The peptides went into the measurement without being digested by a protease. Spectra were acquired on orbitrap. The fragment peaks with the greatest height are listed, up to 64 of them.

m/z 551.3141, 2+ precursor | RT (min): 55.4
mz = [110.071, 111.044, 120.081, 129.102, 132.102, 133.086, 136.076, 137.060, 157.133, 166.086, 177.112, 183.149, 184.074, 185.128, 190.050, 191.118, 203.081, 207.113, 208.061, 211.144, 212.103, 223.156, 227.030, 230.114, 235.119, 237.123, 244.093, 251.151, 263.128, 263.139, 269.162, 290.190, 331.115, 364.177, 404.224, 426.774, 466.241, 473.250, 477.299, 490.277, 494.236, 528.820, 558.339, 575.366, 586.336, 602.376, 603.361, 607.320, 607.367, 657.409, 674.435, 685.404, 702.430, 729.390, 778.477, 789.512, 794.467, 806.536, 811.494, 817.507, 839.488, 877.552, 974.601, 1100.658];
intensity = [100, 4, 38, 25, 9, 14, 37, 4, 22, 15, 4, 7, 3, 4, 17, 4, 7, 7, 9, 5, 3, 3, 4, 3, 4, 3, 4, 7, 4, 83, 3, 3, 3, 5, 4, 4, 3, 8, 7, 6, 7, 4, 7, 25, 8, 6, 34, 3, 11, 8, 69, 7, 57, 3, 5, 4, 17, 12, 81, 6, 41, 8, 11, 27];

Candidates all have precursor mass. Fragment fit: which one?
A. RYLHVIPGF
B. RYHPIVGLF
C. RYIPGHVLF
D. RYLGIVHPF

Candidate D: RYLGIVHPF. b and y ions matched to peaks: 1 for A, 1 for B, 1 for C and 6 for D.

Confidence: very strong, 99%
Ions assigned:
imm(H): 110.071
imm(F): 120.081
imm(Y): 136.076
y1: 166.086
internal-HP: 235.119
y2: 263.139
b4-NH3: 473.250
b4: 490.277
a5: 575.366
b5-NH3: 586.336
b5: 603.361
a6: 674.435
b6-NH3: 685.404
b6: 702.430
a7: 811.494
b7: 839.488